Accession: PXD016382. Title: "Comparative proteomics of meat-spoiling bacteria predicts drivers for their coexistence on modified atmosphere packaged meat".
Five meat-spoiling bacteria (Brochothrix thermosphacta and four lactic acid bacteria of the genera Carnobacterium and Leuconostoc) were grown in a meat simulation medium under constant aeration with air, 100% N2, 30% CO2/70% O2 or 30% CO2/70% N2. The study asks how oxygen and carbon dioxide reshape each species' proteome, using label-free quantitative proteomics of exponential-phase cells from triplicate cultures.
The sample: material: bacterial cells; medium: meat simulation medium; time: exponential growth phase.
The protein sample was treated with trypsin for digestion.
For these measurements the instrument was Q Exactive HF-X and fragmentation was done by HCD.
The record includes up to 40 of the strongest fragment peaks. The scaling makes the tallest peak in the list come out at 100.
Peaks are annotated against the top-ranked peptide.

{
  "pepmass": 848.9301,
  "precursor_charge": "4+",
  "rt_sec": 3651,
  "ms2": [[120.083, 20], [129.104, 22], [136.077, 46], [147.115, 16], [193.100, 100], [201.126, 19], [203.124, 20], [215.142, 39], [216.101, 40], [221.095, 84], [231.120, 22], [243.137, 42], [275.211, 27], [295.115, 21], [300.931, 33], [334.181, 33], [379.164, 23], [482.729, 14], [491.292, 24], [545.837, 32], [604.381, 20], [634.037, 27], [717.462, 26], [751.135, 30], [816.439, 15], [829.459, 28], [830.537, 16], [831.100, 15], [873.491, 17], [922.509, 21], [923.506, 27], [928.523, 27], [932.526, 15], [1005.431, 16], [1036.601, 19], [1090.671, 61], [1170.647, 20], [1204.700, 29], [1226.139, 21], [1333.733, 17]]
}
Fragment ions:
- y1 +K, 147.115
- y2 +K, 275.211
- y4 +TD, 491.292
- y5 +I, 604.381
- y6 +L, 717.462
- y7 +I, 830.537
- y9 +PY, 1090.671
- y9²⁺, 545.837
- y10 +N, 1204.700
- y11 +E, 1333.733
- y15²⁺, 873.491
- y21²⁺, 1226.139
- b2 +GY, 221.095
- b3 +L, 334.181
- y1-H2O, 129.104
- a2, 193.100
- int. LS, 201.126
- int. MV-CO, 203.124
- int. IT, 215.142
- int. SQ, 216.101
- int. MV, 231.120
- int. LE, 243.137
- int. YM, 295.115
- int. SQY, 379.164
- imm Y, 136.077
Proposed peptides:
* GYLSQYMVTDN(deam)DKMEAVLENPYILITDKK	0.75
Precursor neutral mass: 3391.691 Da